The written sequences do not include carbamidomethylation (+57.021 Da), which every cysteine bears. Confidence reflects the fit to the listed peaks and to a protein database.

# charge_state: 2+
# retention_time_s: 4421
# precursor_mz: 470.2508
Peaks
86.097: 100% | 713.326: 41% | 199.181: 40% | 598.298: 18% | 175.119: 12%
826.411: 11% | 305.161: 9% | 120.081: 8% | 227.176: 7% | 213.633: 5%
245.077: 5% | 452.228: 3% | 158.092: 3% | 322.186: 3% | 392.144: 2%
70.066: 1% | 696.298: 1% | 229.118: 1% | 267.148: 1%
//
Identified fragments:
| m/z | ion |
|---|---|
| 175.119 | y1 |
| 322.186 | y2 |
| 598.298 | y4 |
| 713.326 | y5 |
| 826.411 | y6 |
| 227.176 | b2 |
| 158.092 | y1-NH3 |
| 305.161 | y2-NH3 |
| 452.228 | y3-NH3 |
| 696.298 | y5-NH3 |
| 199.181 | a2 |
| 229.118 | LD internal |
| 245.077 | DE internal |
| 392.144 | DEF internal |
| 86.097 | Imm-L/I |
| 120.081 | Imm-F |
First choice: LLDEFFR
How sure: 99%
PTMs: none | Mass error: +0.9 ppm | Intensity explained: 97% | Bonds covered: 5 of 6 | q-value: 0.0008 | Order not fixed by the main ion series: E4-F5

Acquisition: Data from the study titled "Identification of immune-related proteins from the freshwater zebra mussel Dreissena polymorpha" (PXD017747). Organism: Dreissena polymorpha. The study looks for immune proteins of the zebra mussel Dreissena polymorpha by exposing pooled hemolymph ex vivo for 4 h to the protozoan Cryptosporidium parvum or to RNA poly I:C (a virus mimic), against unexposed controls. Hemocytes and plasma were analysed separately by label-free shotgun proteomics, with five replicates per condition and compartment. The sample was digested using trypsin. The peptides were measured on Q Exactive HF.